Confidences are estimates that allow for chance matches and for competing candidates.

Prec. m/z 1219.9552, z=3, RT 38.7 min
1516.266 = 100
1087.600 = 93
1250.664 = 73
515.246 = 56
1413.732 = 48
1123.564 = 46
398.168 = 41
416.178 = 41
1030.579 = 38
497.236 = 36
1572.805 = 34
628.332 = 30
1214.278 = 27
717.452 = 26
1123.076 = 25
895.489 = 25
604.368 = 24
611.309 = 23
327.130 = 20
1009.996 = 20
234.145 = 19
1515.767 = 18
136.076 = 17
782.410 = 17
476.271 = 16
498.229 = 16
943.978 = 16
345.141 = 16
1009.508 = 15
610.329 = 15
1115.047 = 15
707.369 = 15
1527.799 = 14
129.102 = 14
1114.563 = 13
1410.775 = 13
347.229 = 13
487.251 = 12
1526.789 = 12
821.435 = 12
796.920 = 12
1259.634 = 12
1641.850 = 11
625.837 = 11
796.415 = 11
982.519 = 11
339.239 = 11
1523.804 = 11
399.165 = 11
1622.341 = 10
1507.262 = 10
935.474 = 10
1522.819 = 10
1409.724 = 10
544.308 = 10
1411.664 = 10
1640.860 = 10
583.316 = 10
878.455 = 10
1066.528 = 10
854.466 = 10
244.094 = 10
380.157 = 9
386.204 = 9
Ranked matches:
* ENTAVLPLKADAGELSYNMNLYYGPTDIKELSK 99%
PTMs: none
Calculated mass: 3656.8284 Da
Error: +4.2 ppm
Share of listed intensity explained: 71%
Cleavages seen: 19 of 32
Neutral mass: 3656.844 Da
Residues whose order the peaks leave open: E1-N2, P7-E14, S16-N18, P25-D27, S32-K33
Peaks accounted for:
| m/z | ion |
|---|---|
| 129.102 | y1-H2O |
| 136.076 | imm. Y |
| 234.145 | y2 |
| 244.094 | b2 |
| 327.130 | b3-H2O |
| 339.239 | int(PLK) |
| 345.141 | b3 |
| 347.229 | y3 |
| 386.204 | int(NTAV) |
| 398.168 | b4-H2O |
| 416.178 | b4 |
| 476.271 | y4 |
| 487.251 | a5 |
| 497.236 | b5-H2O |
| 515.246 | b5 |
| 544.308 | y10^2 |
| 604.368 | y5 |
| 610.329 | b6-H2O |
| 611.309 | b6-NH3 |
| 625.837 | y11^2 |
| 628.332 | b6 |
| 707.369 | y12^2 |
| 717.452 | y6 |
| 796.415 | b16-H2O^2 |
| 796.920 | b16-NH3^2 |
| 821.435 | b8-NH3 |
| 878.455 | b17-NH3^2 |
| 935.474 | b18-NH3^2 |
| 943.978 | b18^2 |
| 1009.508 | b19^2 |
| 1030.579 | y9 |
| 1066.528 | b20^2 |
| 1087.600 | y10 |
| 1114.563 | b21-NH3^2 |
| 1123.076 | b21^2 |
| 1214.278 | p-NH3^3 |
| 1250.664 | y11 |
| 1409.724 | b14 |
| 1413.732 | y12 |
| 1507.262 | y27-NH3^2 |
| 1515.767 | y27^2 |
| 1522.819 | b15 |
| 1640.860 | y14 |
| 1641.850 | y14 13C |

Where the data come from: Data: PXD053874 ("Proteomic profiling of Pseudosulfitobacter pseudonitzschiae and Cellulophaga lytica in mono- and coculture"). Species in the dataset: Cellulophaga lytica and Pseudosulfitobacter pseudonitzschiae. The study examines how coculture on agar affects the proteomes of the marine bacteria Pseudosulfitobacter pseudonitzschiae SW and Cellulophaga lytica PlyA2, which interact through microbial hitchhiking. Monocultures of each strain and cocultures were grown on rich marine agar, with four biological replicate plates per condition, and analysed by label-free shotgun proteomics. Conditions of this sample: material: cells from agar colonies; medium: RMAR agar (1.2% agar). The sample was digested using trypsin. Acquired on Orbitrap Exploris 480 with HCD.